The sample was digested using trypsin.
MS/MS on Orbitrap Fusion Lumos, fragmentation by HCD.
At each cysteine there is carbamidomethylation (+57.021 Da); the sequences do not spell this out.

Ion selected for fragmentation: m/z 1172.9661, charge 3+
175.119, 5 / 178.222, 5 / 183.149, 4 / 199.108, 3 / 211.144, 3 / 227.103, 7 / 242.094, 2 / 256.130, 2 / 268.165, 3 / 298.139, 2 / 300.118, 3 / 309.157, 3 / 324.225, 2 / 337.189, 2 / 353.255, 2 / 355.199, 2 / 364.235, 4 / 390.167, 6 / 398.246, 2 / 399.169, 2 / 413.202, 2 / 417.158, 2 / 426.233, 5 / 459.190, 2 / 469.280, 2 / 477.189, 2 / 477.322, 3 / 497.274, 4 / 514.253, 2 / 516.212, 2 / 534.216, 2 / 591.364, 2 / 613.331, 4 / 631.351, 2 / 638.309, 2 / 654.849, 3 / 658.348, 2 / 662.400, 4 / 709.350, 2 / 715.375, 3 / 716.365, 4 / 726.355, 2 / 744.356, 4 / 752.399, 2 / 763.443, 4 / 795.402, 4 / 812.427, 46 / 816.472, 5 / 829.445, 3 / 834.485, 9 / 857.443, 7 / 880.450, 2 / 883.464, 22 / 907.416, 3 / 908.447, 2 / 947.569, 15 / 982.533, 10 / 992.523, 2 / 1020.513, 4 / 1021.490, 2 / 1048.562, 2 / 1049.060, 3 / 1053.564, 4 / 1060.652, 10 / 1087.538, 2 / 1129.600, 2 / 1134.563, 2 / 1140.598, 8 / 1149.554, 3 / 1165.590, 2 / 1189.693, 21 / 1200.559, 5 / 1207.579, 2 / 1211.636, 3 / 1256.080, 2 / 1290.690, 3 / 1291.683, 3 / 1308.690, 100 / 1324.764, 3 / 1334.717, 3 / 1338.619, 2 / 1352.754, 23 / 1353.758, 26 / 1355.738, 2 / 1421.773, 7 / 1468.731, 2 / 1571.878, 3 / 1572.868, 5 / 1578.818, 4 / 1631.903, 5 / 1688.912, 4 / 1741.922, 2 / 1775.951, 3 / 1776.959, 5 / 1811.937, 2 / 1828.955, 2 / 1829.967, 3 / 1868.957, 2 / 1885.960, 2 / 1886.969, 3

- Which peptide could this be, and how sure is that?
  LLHINATALLEYPEYSGPLLPASAVAPGPSALDR
Posterior probability: 99%

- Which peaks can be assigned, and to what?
  175.119 is y1 | 183.149 is int PL-CO | 199.108 is int PE-CO | 211.144 is int PL | 227.103 is int PE | 256.130 is int PAS | 268.165 is int GPL | 355.199 is int SGPL | 364.235 is b3 | 390.167 is int EYP | 426.233 is int PASAV | 477.322 is b4 | 497.274 is int PASAVA | 534.216 is int PEYSG | 591.364 is b5 | 654.849 is y14^2 | 658.348 is y6 | 662.400 is b6 | 715.375 is y7 | 763.443 is b7 | 795.402 is y8-NH3 | 812.427 is y8 | 816.472 is y17^2 | 834.485 is b8 | 883.464 is y9 | 947.569 is b9 | 982.533 is y10 | 1048.562 is b19^2 | 1049.060 is b19^2+i | 1053.564 is y11 | 1060.652 is b10 | 1140.598 is y12 | 1189.693 is b11 | 1211.636 is y13 | 1290.690 is y14-H2O | 1291.683 is y14-NH3 | 1308.690 is y14 | 1324.764 is a12 | 1352.754 is b12 | 1353.758 is b12+i | 1421.773 is y15 | 1631.903 is y17 | 1688.912 is y18 | 1741.922 is b15 | 1775.951 is y19 | 1776.959 is y19+i | 1811.937 is b16-NH3 | 1828.955 is b16 | 1829.967 is b16+i | 1868.957 is b17-NH3 | 1885.960 is b17 | 1886.969 is b17+i

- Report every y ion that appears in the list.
  y1, y6, y7, y8, y9, y10, y11, y12, y13, y14, y15, y17, y18 and y19.

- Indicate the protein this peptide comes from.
  FAST kinase domain-containing protein 4 (TBRG4, Q969Z0), residues 454 to 487.

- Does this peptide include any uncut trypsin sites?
  There are none.

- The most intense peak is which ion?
  The ion at m/z 1308.690 is y14, corresponding to the last 14 residues (PASAVAPGPSALDR), charge 1+.